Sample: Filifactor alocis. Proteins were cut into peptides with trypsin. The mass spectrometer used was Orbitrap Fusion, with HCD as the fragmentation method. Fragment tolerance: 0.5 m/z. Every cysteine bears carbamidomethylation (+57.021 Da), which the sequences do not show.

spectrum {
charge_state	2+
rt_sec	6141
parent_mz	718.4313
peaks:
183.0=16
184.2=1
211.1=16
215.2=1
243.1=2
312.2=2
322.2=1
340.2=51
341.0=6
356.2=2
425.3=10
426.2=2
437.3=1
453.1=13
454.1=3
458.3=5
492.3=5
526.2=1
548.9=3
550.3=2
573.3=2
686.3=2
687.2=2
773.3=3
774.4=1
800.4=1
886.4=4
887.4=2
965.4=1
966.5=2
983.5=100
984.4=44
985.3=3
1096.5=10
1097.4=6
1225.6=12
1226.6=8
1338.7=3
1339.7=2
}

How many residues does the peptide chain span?
13 residues in total.

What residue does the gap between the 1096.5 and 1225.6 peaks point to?
Observed difference: 129.1. Matching residue: glutamate (E). Residue mass: 129.0.

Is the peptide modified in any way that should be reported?
No modifications to list.

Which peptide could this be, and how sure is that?
PLEIPLSIDILGR, 0.99

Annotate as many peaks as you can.
183.0 a2, 211.1 b2, 312.2 a3, 340.2 b3, 425.3 a4, 453.1 b4, 454.1 b4+i, 458.3 y4, 492.3 y9^2, 548.9 y10^2, 573.3 y5, 773.3 y7, 774.4 y7+i, 886.4 y8, 887.4 y8+i, 965.4 y9-18, 983.5 y9, 984.4 y9+i, 1096.5 y10, 1097.4 y10+i, 1225.6 y11, 1226.6 y11+i, 1338.7 y12, 1339.7 y12+i

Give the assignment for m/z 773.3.
The peak at m/z 773.3 is y7: the last 7 residues (SIDILGR), charge 1+.

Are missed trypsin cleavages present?
No.

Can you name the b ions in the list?
b2, b3 and b4.

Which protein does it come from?
V-type ATP synthase beta chain (atpB, D6GT64), residues 77 to 89.